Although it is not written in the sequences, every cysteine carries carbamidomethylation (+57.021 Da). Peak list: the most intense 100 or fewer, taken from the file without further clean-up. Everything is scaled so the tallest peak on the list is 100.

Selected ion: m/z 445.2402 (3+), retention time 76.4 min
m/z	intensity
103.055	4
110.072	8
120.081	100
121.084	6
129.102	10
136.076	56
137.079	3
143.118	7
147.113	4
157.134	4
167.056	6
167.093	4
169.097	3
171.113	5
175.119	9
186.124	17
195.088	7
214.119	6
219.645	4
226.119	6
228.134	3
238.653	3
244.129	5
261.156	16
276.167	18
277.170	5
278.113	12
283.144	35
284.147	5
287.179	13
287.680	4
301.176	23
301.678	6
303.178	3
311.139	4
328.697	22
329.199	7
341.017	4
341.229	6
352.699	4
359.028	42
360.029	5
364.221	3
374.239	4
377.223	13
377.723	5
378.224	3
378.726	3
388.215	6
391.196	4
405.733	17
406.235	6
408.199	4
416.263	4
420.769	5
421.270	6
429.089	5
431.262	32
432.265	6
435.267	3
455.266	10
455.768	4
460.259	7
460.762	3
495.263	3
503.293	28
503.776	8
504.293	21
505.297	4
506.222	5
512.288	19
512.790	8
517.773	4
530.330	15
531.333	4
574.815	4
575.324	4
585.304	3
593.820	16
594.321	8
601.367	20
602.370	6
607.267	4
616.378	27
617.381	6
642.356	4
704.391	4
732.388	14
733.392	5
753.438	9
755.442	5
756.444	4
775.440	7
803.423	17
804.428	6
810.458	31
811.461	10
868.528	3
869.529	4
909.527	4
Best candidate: FYNVGHLSIQR
Chance of being right: 99%
Alternatives: n/a
Elemental formula: C61H92N18O16
Calculated monoisotopic mass: 1332.6939 Da
Precursor error: +3.7 ppm
Cleavages seen: 10 of 10
Taxon: Homo sapiens
Identified fragments: H immonium (110.072) | F immonium (120.081) | F immonium+i (121.084) | Y immonium (136.076) | Y immonium+i (137.079) | int GH-CO (167.093) | y1 (175.119) | int NV-CO (186.124) | int GH (195.088) | int NV (214.119) | int YN (278.113) | a2 (283.144) | a2+i (284.147) | y2 (303.178) | b2 (311.139) | y6²⁺ (377.223) | y6²⁺+i (377.723) | y6²⁺+2i (378.224) | y6²⁺+3i (378.726) | y7²⁺ (405.733) | y7²⁺+i (406.235) | int NVGH (408.199) | y3 (416.263) | y8²⁺ (455.266) | y8²⁺+i (455.768) | y4 (503.293) | y9-NH3²⁺ (503.776) | y9²⁺ (512.288) | y9²⁺+i (512.790) | y10-NH3²⁺ (585.304) | y10²⁺ (593.820) | y10²⁺+i (594.321) | y5 (616.378) | y5+i (617.381) | y6 (753.438) | y7 (810.458) | y7+i (811.461) | y8 (909.527)

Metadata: The biological material was derived from Homo sapiens. Proteolysis: trypsin. Fragmentation used: HCD.